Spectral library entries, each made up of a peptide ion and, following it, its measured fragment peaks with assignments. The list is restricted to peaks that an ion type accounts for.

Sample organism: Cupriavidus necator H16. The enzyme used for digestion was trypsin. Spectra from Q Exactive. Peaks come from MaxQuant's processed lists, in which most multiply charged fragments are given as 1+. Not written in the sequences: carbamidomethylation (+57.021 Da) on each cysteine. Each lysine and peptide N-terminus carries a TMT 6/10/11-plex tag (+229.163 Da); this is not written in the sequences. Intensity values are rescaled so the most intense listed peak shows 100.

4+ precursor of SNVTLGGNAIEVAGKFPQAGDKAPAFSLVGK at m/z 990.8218
230.172 / 17 <tag ion>;
317.205 / 1 <b1>;
376.278 / 8 <y1>;
431.248 / 4 <b2>;
433.299 / 5 <y2>;
502.321 / 3 <a3>;
530.316 / 5 <b3>;
532.368 / 4 <y3>;
631.365 / 5 <b4>;
645.455 / 1 <y4>;
732.485 / 2 <y5>;
744.449 / 3 <b5>;
801.472 / 2 <b6>;
879.554 / 2 <y6>;
948.213 / 1 <b22³⁺>;
1043.574 / 10 <b9>;
1047.644 / 9 <y8>;
1118.680 / 2 <y9>;
1156.656 / 2 <b10>;
1285.700 / 3 <b11>;
1475.941 / 9 <y10>;
1870.086 / 9 <b15>;
1989.156 / 3 <a16>;
2017.149 / 6 <b16>;
2091.212 / 4 <y16>;
2485.354 / 6 <b21>;
2505.491 / 8 <y18>;
2576.525 / 6 <y19>;
2675.592 / 5 <y20>;
2913.659 / 13 <b23>;
3081.744 / 2 <b25>;
3216.850 / 3 <y26>;
3430.977 / 3 <y28>;
3960.288 / 100 <prec>
Certainty: secure, 99%

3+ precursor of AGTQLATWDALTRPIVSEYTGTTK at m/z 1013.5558
101.072 / 7 <immonium Q>;
112.088 / 8 <immonium R-NH3>;
136.077 / 8 <immonium Y>;
159.092 / 7 <immonium W>;
230.171 / 100 <tag ion>;
273.215 / 15 <a1>;
301.210 / 9 <b1>;
376.277 / 38 <y1>;
459.280 / 10 <b3>;
477.328 / 7 <y2>;
587.338 / 14 <b4>;
672.424 / 6 <a5>;
700.425 / 10 <b5>;
736.445 / 6 <y5>;
771.459 / 8 <b6>;
872.504 / 7 <b7>;
899.503 / 7 <y6>;
1070.584 / 16 <b18²⁺>;
1115.584 / 8 <y8>;
1134.611 / 6 <y18²⁺>;
1170.130 / 7 <y19²⁺>;
1173.613 / 24 <b9>;
1341.214 / 8 <y22²⁺>;
1369.723 / 6 <y23²⁺>;
1424.779 / 10 <y11>;
1614.882 / 13 <b13>;
1866.058 / 58 <y15>
Certainty: secure, 99%